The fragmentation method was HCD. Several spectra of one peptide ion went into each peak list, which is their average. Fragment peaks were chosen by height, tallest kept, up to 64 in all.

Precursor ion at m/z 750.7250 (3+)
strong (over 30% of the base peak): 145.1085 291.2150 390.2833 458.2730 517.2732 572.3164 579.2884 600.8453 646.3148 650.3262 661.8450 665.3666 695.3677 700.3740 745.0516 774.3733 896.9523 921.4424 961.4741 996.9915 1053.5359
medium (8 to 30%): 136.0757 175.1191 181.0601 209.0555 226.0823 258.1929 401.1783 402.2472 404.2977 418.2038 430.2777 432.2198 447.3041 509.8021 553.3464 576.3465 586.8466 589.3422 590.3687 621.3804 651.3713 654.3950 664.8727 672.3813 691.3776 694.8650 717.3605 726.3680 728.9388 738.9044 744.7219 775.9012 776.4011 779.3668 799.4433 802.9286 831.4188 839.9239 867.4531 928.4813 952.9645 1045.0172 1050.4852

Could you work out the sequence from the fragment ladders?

Charge 3+ and m/z 750.7250 put the neutral mass of the precursor at 2249.153 Da.

Stepping through the y ions from the C-terminus, beginning from water plus a proton (19.018):
y1 175.1191: +156.1013 = R
y3 418.2038: +243.0847 = possibly D + Q, or E + N, or G + W (order not shown)
y4 517.2732: +99.0694 = V
y5 646.3148: +129.0416 = E
y6 774.3733: +128.0585 = Q
y7 921.4424: +147.0691 = F
y8 1050.4852: +129.0428 = E
From the final y ion to the whole peptide (MH+): 1199.68 = a gap that this step does not resolve

b series | from N-terminus | start H+ (1.007):
b1 258.1929: +257.1856 = L/I with the terminal +144.10
b3 458.2730: +200.0801 = possibly A + E, or C + P (order not shown)
b4 572.3164: +114.0434 = N
b5 700.3740: +128.0576 = Q
b6 799.4433: +99.0693 = V
b7 928.4813: +129.0380 = E

The complement of y 1050.4852 lies 272.20 from b 928.4813: K(+144.10)

What the steps support is (itraq4)-L<gap 200.0801>NQVEK(itraq4)EFQEV<gap 243.0847>R; they leave the rest open. L is written for L/I.

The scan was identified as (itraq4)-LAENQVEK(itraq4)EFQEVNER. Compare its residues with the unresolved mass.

200.0801 = AE (calculated 200.080)
243.0847 = NE (calculated 243.086)
Peptide mass: 2249.153 Da (calculated).

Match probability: 99%
Matched peaks: 175.1191 [y1 +R], 418.2038 [y3 +NE], 517.2732 [y4 +V], 646.3148 [y5 +E], 774.3733 [y6 +Q], 921.4424 [y7 +F], 1050.4852 [y8 +E], 661.8450 [y9++ +K(itraq4)], 726.3680 [y10++ +E], 775.9012 [y11++ +V], 839.9239 [y12++ +Q], 896.9523 [y13++ +N], 961.4741 [y14++ +E], 996.9915 [y15++ +A], 258.1929 [b1 +(itraq4)-L], 458.2730 [b3 +AE], 572.3164 [b4 +N], 700.3740 [b5 +Q], 799.4433 [b6 +V], 928.4813 [b7 +E], 600.8453 [b8++ +K(itraq4)], 665.3666 [b9++ +E], 738.9044 [b10++ +F], 802.9286 [b11++ +Q], 867.4531 [b12++ +E], 401.1783 [y3-NH3], 717.3605 [y10-H2O++], 831.4188 [y12-NH3++], 952.9645 [y14-NH3++], 430.2777 [a3], 672.3813 [a5], 744.7219 [parent-H2O+++], 745.0516 [parent-NH3+++], 402.2472 [internal EK(itraq4)], 145.1085 [cleaved tag], 776.4011 [y11++ isotope]